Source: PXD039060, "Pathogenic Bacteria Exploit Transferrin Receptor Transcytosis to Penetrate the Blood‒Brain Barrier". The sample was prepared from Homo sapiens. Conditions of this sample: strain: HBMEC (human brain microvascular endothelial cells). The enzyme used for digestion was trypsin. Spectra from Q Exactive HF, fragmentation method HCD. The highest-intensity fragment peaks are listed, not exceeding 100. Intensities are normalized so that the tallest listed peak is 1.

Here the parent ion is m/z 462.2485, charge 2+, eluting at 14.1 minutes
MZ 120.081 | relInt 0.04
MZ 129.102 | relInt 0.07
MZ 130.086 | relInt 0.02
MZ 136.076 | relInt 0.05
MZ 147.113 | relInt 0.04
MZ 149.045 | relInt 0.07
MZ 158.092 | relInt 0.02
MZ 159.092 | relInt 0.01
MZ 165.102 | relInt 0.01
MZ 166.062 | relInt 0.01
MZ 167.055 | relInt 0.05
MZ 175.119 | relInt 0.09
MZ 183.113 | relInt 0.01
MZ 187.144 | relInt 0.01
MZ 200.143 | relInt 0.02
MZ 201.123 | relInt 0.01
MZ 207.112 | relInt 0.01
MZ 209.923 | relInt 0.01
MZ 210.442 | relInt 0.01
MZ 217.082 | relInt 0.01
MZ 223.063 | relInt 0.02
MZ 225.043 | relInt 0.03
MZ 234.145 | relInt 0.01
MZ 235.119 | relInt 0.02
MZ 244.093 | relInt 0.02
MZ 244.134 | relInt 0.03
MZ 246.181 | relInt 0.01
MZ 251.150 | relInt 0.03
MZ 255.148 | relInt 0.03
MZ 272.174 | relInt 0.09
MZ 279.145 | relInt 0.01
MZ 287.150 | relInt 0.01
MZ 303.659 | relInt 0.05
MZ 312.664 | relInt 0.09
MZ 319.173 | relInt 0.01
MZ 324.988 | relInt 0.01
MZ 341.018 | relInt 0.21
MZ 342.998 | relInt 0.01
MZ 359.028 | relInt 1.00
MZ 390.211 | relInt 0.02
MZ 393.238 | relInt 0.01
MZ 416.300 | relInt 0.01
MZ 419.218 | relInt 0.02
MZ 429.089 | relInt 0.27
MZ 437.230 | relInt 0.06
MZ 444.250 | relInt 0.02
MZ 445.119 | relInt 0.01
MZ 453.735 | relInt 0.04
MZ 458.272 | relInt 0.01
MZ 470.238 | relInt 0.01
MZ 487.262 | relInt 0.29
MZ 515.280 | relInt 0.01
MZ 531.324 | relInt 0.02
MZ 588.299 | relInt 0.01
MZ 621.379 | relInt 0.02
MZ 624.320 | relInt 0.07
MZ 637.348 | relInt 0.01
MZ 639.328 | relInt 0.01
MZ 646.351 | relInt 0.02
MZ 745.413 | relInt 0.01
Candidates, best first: {"WIHPASGR": "near certain"}
PTMs: none
Molecular formula: C42H62N14O10
Precursor error: +5.5 ppm
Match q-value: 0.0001
Protein match: GTP:AMP phosphotransferase AK3, mitochondrial (AK3, Q9UIJ7)
Location: 129-136
Protein's organism: Homo sapiens
Neutral mass: 922.482 Da
Residues whose order the peaks leave open: W1-I2, S6-G7
Fragment assignments:
* 158.092 = y1-NH3
* 159.092 = immonium W
* 175.119 = y1
* 244.134 = y5^2+
* 272.174 = a2
* 303.659 = y6-H2O^2+
* 312.664 = y6^2+
* 319.173 = y3
* 390.211 = y4
* 419.218 = b3-H2O
* 437.230 = b3
* 453.735 = prec-NH3^2+
* 470.238 = y5-NH3
* 487.262 = y5
* 624.320 = y6